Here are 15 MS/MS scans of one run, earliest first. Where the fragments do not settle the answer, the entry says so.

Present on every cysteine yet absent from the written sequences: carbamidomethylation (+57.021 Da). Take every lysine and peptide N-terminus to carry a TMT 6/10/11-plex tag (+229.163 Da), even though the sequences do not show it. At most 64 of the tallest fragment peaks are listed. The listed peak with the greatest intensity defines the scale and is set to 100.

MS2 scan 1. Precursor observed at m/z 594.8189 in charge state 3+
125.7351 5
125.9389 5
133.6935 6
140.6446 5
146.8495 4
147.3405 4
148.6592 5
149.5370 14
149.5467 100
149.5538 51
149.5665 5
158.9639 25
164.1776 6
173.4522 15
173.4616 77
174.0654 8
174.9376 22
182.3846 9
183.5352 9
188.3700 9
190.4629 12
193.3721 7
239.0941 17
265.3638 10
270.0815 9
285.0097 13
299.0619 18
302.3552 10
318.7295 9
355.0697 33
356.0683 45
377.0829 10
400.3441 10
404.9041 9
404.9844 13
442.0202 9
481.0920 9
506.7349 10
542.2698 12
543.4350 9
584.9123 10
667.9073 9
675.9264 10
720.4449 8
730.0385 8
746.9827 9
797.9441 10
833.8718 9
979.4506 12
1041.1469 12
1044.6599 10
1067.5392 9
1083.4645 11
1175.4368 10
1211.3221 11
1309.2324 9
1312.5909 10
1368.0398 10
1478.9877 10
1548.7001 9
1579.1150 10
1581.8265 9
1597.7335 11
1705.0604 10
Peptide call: unidentified

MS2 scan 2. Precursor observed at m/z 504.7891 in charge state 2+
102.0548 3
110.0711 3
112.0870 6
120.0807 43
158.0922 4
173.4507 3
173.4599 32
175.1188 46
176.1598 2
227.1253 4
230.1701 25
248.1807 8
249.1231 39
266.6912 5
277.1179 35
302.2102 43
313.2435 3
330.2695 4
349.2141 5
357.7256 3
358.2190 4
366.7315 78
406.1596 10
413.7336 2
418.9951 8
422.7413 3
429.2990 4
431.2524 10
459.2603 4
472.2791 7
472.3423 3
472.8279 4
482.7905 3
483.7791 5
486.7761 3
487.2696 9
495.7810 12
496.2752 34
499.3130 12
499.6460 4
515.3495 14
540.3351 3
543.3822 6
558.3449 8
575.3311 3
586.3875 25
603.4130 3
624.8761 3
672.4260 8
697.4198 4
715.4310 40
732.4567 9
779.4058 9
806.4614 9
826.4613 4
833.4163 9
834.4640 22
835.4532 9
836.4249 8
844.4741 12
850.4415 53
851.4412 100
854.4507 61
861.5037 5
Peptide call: no confident match

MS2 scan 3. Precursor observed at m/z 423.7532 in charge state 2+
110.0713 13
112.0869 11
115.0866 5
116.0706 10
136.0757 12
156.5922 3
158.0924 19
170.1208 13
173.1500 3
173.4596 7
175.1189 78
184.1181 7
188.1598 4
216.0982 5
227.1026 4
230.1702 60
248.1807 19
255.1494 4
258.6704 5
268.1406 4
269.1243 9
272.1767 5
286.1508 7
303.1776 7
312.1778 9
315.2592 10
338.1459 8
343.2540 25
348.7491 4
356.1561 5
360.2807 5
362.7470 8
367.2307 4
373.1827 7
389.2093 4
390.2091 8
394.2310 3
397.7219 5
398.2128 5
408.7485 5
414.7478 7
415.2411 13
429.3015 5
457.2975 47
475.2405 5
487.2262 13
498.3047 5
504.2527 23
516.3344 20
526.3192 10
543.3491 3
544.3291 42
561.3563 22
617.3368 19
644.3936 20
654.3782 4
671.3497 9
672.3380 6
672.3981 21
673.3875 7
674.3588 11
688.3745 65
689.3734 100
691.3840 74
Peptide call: LGGSAGR (confidence 35%)
Ions assigned: {"112.09": "immonium R-NH3", "158.09": "y1-NH3", "175.12": "y1", "216.10": "int GSA", "230.17": "tag ion", "286.15": "y3-NH3", "303.18": "y3", "315.26": "a1", "343.25": "b1", "373.18": "y4-NH3", "390.21": "y4", "414.75": "prec-H2O^2+", "415.24": "prec-NH3^2+", "429.30": "a3", "457.30": "b3", "487.23": "y6-NH3", "504.25": "y6", "516.33": "a4", "526.32": "b4-H2O", "544.33": "b4", "654.38": "b6-H2O"}

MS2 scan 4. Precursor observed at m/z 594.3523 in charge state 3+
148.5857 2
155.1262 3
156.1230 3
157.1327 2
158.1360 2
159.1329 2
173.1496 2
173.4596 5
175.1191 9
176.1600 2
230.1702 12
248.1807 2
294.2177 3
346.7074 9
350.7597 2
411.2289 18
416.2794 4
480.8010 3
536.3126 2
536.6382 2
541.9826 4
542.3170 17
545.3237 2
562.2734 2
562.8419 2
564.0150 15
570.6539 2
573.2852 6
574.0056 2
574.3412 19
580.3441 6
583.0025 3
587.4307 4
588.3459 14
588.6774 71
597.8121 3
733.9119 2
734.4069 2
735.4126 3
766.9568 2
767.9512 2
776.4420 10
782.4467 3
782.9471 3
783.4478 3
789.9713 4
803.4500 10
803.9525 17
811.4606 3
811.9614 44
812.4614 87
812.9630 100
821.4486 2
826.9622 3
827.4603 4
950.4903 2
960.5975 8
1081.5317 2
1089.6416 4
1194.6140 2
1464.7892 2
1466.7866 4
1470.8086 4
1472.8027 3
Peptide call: KLMEECKR (confidence 99%)
PTMs: only the fixed ones
Chemical formula: C68[13C]12H140N17[15N]3O20S2
Error: +2.4 ppm
Ions assigned: {"175.12": "y1", "230.17": "tag ion", "294.22": "b1^2+", "346.71": "y3^2+", "350.76": "b2^2+", "411.23": "y4^2+", "416.28": "b3^2+", "480.80": "b4^2+", "536.31": "b5-H2O^2+", "545.32": "b5^2+", "587.43": "b1", "588.35": "prec-H2O^3+", "588.68": "prec-NH3^3+", "597.81": "y7^2+", "821.45": "y4", "950.49": "y5", "960.60": "b4", "1081.53": "y6", "1089.64": "b5", "1194.61": "y7"}

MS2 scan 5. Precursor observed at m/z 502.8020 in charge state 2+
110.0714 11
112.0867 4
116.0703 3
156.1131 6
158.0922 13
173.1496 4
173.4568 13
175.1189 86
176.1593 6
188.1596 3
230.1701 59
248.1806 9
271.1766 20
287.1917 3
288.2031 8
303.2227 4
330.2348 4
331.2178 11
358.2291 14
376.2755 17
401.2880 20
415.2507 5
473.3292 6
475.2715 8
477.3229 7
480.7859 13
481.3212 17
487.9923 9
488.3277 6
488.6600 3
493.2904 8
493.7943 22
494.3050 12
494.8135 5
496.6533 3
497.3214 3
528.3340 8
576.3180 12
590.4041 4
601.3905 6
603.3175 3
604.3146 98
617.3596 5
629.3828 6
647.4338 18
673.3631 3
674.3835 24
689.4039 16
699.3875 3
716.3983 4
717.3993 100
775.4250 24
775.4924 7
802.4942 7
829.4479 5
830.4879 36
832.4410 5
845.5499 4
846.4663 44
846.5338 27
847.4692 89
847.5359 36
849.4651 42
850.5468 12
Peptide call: TGSEIIR (confidence 80%)
Ions assigned: {"112.09": "immonium R-NH3", "158.09": "y1-NH3", "175.12": "y1", "230.17": "tag ion", "271.18": "y2-NH3", "288.20": "y2", "303.22": "a1", "331.22": "b1", "401.29": "y3", "475.27": "b3", "493.79": "prec-H2O^2+", "576.32": "a4", "604.31": "b4", "617.36": "y5", "674.38": "y6", "689.40": "a5", "699.39": "b5-H2O", "717.40": "b5", "830.49": "b6"}

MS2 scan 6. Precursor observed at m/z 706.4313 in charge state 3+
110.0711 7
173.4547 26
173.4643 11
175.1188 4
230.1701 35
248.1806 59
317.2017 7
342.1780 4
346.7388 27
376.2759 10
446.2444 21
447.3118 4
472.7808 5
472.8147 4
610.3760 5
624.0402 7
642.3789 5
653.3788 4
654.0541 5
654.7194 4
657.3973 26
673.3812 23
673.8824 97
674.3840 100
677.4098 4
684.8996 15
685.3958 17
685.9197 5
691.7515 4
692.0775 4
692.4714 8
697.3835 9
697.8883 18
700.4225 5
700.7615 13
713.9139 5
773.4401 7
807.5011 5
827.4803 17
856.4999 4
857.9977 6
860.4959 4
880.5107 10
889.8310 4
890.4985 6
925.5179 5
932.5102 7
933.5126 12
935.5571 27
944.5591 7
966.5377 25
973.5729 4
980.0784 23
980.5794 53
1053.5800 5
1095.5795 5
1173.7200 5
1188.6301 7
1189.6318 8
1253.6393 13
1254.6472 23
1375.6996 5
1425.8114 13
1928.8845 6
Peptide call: unidentified

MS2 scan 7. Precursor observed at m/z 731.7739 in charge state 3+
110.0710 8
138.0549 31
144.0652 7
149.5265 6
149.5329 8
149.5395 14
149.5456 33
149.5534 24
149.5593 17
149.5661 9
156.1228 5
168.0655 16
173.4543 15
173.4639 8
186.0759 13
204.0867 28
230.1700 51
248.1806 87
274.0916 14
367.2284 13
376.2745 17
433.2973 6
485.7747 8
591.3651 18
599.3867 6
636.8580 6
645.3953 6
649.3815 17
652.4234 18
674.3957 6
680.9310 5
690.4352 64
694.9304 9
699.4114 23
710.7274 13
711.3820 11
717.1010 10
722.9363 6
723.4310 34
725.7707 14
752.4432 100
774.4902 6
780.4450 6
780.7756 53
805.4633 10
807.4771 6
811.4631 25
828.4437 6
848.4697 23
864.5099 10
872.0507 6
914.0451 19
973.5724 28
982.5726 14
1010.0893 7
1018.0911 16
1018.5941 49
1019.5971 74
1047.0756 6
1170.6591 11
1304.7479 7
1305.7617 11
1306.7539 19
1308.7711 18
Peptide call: no peptide assigned

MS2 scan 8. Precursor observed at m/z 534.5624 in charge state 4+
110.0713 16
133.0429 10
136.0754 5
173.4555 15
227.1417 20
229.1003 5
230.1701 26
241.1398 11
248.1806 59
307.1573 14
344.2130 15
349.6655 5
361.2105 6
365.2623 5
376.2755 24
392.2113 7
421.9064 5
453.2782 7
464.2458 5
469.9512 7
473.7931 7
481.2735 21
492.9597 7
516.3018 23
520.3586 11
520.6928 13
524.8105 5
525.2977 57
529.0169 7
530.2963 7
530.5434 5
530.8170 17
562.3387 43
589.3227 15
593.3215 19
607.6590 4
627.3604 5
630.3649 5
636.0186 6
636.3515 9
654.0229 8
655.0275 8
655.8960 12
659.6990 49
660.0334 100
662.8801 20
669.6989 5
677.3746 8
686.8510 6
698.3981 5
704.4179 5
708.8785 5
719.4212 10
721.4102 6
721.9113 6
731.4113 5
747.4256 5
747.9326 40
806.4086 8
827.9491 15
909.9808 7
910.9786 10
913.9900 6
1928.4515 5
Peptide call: MIDKNLREDGEK (confidence 80%)
Ions assigned: {"230.17": "tag ion", "361.21": "b1", "376.28": "y1", "473.79": "b4^2+", "516.30": "y9^3+", "525.30": "b9^3+", "530.30": "prec-NH3^4+", "530.54": "prec-NH3^4+ 13C", "530.82": "b5^2+", "562.34": "y3", "589.32": "b3", "721.41": "b8-NH3^2+", "721.91": "b8-NH3^2+ 13C", "806.41": "y5"}

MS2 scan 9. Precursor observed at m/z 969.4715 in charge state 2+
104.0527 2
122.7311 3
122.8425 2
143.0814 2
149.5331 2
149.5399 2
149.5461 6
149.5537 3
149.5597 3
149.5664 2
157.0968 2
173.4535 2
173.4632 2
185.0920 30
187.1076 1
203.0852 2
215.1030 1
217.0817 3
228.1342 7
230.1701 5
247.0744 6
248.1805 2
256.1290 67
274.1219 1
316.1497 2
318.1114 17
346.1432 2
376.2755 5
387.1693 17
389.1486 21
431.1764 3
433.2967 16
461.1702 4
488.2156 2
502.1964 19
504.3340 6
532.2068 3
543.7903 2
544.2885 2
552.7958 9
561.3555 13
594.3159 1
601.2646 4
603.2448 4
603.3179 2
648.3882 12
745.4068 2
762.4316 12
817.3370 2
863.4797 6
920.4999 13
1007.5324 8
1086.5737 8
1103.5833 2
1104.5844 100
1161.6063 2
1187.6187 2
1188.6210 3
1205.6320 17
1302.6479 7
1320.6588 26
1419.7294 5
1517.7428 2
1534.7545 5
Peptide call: no reliable match

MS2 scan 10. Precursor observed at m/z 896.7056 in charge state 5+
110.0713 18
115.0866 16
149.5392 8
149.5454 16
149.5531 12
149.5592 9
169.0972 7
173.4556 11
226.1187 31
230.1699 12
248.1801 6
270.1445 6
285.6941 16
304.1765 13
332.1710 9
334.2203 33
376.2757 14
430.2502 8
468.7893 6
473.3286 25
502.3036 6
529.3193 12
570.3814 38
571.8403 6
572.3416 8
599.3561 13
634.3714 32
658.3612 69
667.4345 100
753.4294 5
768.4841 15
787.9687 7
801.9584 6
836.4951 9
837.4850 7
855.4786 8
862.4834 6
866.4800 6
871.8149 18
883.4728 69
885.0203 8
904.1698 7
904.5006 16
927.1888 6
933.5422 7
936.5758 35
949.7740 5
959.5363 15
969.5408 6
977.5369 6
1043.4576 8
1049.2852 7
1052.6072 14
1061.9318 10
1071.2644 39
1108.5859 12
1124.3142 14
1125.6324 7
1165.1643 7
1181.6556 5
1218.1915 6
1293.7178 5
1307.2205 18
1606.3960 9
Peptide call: no reliable match
Seems to contain ions of: AEVEPQPQPEPTPVREEIKPPPPPLPPHPATPPPK, 5+, precursor 896.51. Ions: y1 376.28, b2 430.25, y2 473.33, b3 529.32, y3 570.38, b4 658.36, y4 667.43, y5 768.48, b6 883.47, y7 936.58, b8 1108.59

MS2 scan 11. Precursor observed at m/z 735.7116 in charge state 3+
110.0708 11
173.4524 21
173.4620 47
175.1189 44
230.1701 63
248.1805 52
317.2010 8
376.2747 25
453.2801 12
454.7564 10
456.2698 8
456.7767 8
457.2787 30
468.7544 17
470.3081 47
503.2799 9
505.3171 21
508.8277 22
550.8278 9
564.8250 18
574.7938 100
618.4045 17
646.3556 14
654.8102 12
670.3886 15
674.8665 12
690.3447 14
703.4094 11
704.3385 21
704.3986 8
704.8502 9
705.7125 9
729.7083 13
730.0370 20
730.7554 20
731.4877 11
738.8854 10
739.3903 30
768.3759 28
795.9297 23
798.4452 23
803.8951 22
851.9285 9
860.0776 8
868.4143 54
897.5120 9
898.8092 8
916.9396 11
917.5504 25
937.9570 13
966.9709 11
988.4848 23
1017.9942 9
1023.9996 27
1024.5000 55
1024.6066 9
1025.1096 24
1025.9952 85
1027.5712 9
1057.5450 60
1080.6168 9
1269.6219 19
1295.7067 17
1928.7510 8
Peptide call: not identified

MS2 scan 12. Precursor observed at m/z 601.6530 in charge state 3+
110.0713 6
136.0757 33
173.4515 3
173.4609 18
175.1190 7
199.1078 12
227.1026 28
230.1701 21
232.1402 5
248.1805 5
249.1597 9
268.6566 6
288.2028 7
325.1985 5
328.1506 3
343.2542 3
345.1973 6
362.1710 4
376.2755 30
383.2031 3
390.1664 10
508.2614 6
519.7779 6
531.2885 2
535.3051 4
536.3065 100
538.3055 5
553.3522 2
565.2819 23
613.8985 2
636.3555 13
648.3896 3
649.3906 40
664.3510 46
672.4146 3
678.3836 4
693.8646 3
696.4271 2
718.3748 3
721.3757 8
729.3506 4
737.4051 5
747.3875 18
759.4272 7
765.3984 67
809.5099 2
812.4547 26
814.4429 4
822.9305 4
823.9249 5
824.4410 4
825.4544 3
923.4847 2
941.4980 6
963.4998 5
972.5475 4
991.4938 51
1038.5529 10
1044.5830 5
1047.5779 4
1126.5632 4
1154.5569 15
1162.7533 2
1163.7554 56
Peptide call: DYGVTPEYICK (confidence 99%)
PTMs: only the fixed ones
Chemical formula: C76[13C]8H129N15[15N]2O24S
Error: +2.5 ppm
Ions assigned: {"136.08": "immonium Y", "199.11": "int TP", "227.10": "int PE", "230.17": "tag ion", "268.66": "y2^2+", "325.20": "y3^2+", "328.15": "int TPE", "345.20": "b1", "376.28": "y1", "390.17": "int PEY", "508.26": "b2", "519.78": "y6^2+", "536.31": "y2", "565.28": "b3", "636.36": "a4", "649.39": "y3", "664.35": "b4", "737.41": "a5", "747.39": "b5-H2O", "765.40": "b5", "812.45": "y4", "923.48": "y5-H2O", "941.50": "y5", "963.50": "a7", "991.49": "b7", "1038.55": "y6", "1126.56": "a8", "1154.56": "b8"}

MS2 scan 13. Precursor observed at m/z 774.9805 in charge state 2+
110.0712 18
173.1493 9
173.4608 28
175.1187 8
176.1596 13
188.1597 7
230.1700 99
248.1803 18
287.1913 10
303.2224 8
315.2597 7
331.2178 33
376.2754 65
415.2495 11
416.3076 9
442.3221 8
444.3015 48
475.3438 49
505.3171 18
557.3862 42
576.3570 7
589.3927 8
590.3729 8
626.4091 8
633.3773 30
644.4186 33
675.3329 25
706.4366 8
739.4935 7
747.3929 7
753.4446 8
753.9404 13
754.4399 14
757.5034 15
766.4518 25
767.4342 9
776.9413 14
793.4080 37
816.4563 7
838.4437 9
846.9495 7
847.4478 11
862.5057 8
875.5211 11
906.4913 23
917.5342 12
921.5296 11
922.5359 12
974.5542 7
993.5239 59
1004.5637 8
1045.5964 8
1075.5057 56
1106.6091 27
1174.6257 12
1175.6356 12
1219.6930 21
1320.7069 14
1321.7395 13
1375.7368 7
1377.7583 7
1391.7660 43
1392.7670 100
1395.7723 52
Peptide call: unknown

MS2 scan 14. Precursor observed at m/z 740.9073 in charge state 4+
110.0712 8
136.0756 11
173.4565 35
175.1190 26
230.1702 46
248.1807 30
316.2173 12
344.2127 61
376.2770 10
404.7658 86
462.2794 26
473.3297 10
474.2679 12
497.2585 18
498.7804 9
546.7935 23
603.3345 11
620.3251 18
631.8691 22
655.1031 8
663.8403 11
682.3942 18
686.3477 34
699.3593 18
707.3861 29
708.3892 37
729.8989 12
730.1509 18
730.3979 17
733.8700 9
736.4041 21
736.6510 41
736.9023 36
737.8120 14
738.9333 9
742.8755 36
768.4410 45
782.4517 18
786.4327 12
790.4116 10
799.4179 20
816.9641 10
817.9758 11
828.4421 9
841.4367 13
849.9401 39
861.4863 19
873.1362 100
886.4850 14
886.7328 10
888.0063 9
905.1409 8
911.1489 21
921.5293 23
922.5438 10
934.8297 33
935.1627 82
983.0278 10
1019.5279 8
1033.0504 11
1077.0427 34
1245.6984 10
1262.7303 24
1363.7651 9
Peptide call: no peptide assigned

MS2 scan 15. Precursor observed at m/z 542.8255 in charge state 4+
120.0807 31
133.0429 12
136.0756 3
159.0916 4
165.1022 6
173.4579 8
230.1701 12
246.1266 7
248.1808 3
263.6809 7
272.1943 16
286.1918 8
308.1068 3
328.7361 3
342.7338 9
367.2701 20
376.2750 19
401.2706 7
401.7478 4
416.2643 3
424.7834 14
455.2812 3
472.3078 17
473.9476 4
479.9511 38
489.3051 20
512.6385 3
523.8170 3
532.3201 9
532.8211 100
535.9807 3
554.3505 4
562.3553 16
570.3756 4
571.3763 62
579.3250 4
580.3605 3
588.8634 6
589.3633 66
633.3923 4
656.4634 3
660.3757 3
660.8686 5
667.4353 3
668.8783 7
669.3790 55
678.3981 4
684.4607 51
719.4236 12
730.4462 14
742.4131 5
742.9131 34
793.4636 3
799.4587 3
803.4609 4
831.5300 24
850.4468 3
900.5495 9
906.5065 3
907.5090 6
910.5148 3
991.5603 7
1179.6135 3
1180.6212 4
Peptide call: VEILPPANQEDKK (confidence 45%)
Ions assigned: {"230.17": "tag ion", "367.27": "y2^2+", "376.28": "y1", "416.26": "y3-NH3^2+", "424.78": "y3^2+", "489.31": "y4^2+", "571.38": "b3", "684.46": "b4", "742.91": "y9^2+", "799.46": "y10^2+", "831.53": "y3-NH3"}

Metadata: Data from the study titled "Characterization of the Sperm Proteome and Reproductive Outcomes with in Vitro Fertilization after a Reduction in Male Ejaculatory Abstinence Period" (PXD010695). Biological source: Homo sapiens. The sample: material: sperm from semen; clinical group: normal. Proteins were digested with trypsin. For these measurements the instrument was Orbitrap Fusion and fragmentation was done by HCD.